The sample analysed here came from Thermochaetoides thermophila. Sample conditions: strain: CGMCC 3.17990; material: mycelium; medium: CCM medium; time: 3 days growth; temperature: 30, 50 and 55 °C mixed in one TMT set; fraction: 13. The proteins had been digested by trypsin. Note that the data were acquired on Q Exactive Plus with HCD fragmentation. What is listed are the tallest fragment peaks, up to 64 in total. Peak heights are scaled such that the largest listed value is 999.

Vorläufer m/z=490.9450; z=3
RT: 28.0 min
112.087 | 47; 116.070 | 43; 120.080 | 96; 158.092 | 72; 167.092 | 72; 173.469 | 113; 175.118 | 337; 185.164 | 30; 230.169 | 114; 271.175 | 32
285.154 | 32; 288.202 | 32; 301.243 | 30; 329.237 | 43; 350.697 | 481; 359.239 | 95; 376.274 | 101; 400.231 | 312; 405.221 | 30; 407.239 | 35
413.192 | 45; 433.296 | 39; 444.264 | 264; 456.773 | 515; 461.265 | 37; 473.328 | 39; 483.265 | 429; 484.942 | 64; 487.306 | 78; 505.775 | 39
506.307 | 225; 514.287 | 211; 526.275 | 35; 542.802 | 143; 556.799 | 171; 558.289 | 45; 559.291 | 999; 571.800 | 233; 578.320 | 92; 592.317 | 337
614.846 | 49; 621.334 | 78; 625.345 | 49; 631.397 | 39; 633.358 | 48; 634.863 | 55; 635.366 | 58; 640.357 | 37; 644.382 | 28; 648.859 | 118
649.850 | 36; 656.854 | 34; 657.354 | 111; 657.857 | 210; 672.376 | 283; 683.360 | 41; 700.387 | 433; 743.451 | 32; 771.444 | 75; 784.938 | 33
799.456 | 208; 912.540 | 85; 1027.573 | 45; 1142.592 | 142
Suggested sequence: [TMT6plex]-VDDLVH[Carbamidomethyl]FALR, probability 90%
Mods: a TMT 6/10/11-plex tag on the N-terminus and carbamidomethylation on H6
Elemental formula: C64[13C]4H108N17[15N]O18
Share of listed intensity explained: 80%
Backbone bonds with an ion: 9 of 9
Taxon: Chaetomium thermophilum
Neutral mass: 1469.813 Da
Marked peaks: 175.12: y1 | 288.20: y2 | 359.24: y3 | 506.31: y4 | 700.39: y5 | 350.70: y5^2 | 799.46: y6 | 400.23: y6^2 | 912.54: y7 | 456.77: y7^2 | 1027.57: y8 | 514.29: y8^2 | 1142.59: y9 | 571.80: y9^2 | 329.24: b1 | 444.26: b2 | 559.29: b3 | 672.38: b4 | 771.44: b5 | 483.27: b6^2 | 556.80: b7^2 | 592.32: b8^2 | 648.86: b9^2 | 158.09: y1-17 | 271.18: y2-17 | 683.36: y5-17 | 505.78: y8-17^2 | 301.24: a1 | 644.38: a4 | 743.45: a5 | 484.94: p-18^3 | 407.24: int. LVH[Carbamidomethyl] | 413.19: int. H[Carbamidomethyl]FA | 526.28: int. H[Carbamidomethyl]FAL | 112.09: imm. R-17 | 120.08: imm. F | 230.17: intact tag